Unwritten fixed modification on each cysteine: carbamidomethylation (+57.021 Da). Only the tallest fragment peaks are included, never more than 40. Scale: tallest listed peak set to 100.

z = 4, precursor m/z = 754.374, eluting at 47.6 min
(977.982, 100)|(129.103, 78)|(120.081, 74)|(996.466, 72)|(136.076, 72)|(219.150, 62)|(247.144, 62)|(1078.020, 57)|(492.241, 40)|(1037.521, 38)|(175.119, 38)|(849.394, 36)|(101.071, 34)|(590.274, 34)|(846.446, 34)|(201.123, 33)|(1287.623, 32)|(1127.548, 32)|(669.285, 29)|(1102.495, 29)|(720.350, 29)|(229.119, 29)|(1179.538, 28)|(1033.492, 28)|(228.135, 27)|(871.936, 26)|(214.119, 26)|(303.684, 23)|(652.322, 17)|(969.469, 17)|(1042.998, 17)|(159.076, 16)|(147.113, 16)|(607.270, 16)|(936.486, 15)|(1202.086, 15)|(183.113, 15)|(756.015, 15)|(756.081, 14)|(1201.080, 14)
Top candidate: TGQEVVFVAEPDNKNVYKFELDTSER
Match confidence: 0.99
Molecular formula: C133H204N34O46 | Cleavages seen: 13 of 25 | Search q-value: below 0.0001 | Protein's organism: Homo sapiens
Peaks accounted for: y1 = 175.119; y4 = 492.241; y5 = 607.270; y6 = 720.350; y7 = 849.394; y8 = 996.466; y10 = 1287.623; y14 2+ = 871.936; y16 2+ = 977.982; y16 3+ = 652.322; y18 2+ = 1078.020; y19 2+ = 1127.548; y20 2+ = 1201.080; b2 = 159.076; y16-NH3 2+ = 969.469; y17-H2O 2+ = 1033.492; internal-EV-CO = 201.123; internal-NV = 214.119; internal-VF-CO = 219.150; internal-EV = 229.119; internal-VF = 247.144; Q immonium = 101.071; F immonium = 120.081; Y immonium = 136.076

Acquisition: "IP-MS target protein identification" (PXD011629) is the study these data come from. Proteolysis was carried out with trypsin. Fragmentation by HCD.